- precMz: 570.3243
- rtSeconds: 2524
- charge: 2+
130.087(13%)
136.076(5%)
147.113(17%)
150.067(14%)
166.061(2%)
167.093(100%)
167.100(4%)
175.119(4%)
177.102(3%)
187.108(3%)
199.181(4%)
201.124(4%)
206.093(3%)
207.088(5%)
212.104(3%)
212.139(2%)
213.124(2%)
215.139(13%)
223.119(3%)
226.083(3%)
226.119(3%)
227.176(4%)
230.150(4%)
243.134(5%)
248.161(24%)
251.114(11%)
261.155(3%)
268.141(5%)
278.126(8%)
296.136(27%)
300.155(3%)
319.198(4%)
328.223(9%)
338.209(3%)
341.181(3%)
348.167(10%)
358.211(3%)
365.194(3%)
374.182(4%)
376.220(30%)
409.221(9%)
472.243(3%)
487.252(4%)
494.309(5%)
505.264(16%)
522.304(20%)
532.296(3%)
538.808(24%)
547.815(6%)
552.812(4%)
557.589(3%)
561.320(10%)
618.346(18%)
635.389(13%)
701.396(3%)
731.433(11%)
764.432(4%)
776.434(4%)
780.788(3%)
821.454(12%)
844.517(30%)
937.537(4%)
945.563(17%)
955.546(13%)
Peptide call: (cam)-HTLIIEGATK
P(correct): 0.65
Other contenders: H(cam)TLIIEGATK [0.20]
Same sequence; the site is what is uncertain.
Protein match: Myosin-binding protein C, slow-type (Mybpc1, A0A571BEN1) | Residues: 385-394 | Measured neutral mass: 1138.634 Da
Peak assignments, assuming the first: y1-NH3+ 130.087, y1+ 147.113, a1+ 167.093, internal LI-CO 199.181, internal TL 215.139, internal LI 227.176, y2-H2O+ 230.150, internal IE 243.134, y2+ 248.161, a2+ 268.141, b2-H2O+ 278.126, b2+ 296.136, internal IEG 300.155, y3+ 319.198, internal TLI 328.223, y4-H2O+ 358.211, y4+ 376.220, b3+ 409.221, y5-H2O+ 487.252, a4+ 494.309, y5+ 505.264, b4+ 522.304, precursor-H2O++ 561.320, y6+ 618.346, b5+ 635.389, y7+ 731.433, b6+ 764.432, b7+ 821.454, y8+ 844.517, y9+ 945.563

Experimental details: Sample organism: Mus musculus. Sample details: material: soleus muscle fiber sarcoplasm, laser-microdissected; extract: tryptic digest. The proteins underwent trypsin digestion. Acquired on Q Exactive.